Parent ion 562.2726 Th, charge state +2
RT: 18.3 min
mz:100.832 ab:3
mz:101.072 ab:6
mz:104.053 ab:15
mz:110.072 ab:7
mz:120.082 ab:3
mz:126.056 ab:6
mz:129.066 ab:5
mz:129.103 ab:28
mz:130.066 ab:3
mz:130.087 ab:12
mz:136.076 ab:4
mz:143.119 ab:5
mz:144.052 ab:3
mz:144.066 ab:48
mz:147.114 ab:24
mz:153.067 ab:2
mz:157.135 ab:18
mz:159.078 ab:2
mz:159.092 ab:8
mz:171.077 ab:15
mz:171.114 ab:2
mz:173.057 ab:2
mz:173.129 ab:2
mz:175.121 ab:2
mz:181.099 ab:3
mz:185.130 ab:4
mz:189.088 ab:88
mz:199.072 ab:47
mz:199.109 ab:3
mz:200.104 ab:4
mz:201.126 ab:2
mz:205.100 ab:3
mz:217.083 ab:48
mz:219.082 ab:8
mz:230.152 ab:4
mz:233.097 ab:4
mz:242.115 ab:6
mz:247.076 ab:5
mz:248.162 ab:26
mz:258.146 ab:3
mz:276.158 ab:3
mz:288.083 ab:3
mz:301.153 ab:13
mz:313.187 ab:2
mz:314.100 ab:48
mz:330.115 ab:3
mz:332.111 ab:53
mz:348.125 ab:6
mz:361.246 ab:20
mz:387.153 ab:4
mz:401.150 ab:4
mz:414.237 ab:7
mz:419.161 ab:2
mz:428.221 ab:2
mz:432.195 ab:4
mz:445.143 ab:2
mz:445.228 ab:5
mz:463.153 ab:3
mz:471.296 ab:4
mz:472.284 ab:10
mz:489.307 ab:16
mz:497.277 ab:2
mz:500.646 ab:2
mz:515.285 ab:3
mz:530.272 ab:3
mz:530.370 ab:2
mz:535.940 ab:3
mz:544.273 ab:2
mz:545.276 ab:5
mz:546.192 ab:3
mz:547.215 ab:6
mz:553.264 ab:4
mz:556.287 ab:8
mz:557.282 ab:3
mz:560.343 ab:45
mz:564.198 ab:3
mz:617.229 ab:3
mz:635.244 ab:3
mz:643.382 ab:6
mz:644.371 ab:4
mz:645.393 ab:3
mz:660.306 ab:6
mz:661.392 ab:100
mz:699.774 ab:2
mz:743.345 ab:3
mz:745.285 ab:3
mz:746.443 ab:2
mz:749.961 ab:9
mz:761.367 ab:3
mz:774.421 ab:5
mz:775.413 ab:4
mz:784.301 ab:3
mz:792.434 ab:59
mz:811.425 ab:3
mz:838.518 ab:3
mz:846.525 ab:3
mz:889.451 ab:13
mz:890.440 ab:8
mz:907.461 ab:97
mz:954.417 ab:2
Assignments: y1+ +K at 147.114, y2+ +T at 248.162, y3+ +L at 361.246, y4+ +Q at 489.307, y5+ +A at 560.343, y6+ +T at 661.392, y7+ +M at 792.434, y8+ +D at 907.461, b2+ +DT at 217.083, b3+ +D at 332.111, b4+ +M at 463.153, b5+ +T at 564.198, b6+ +A at 635.244, y1-H2O+ at 129.103, y1-NH3+ at 130.087, y2-H2O+ at 230.152, y4-H2O+ at 471.296, y4-NH3+ at 472.284, y6-H2O+ at 643.382, y6-NH3+ at 644.371, y7-H2O+ at 774.421, y7-NH3+ at 775.413, y8-H2O+ at 889.451, y8-NH3+ at 890.440, y8-H2O++ at 445.228, b2-H2O+ at 199.072, b3-H2O+ at 314.100, b4-H2O+ at 445.143, b5-H2O+ at 546.192, b6-H2O+ at 617.229, b7-H2O+ at 745.285, a2+ at 189.088, precursor-H2O++ at 553.264, internal-AQ at 200.104, internal-MT-CO at 205.100, internal-DM-CO at 219.082, internal-MT at 233.097, internal-DM at 247.076, internal-TAQ at 301.153, internal-AQL at 313.187, internal-TDM-H2O at 330.115, internal-TDM at 348.125, internal-TAQL at 414.237, internal-DMTA at 419.161, internal-MTAQ at 432.195, Q immonium at 101.072, M immonium at 104.053
First choice: DTDMTAQLTK
Chance of being right: 99%
Alternatives: -
Molecular formula: C45H78N12O19S | Error: +7.1 ppm | Explained intensity: 77% | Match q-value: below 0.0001

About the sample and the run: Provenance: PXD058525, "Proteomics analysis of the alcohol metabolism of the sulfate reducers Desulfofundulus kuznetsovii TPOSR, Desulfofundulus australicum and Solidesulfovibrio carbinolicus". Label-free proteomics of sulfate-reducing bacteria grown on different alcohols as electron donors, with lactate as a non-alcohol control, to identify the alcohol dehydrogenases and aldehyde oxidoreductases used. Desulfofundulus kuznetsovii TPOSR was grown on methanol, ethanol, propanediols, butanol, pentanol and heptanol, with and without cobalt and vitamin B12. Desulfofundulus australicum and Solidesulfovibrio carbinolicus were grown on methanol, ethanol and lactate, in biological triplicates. Recorded for this sample: material: cells; genotype: wild type; treatment: electron donor: methanol; dose: 20 mM; medium: sulfate basal medium with cobalt and vitamin B12; time: mid-exponential phase. Protease for the digest: trypsin. How were the spectra acquired? On Orbitrap Exploris 480, using HCD.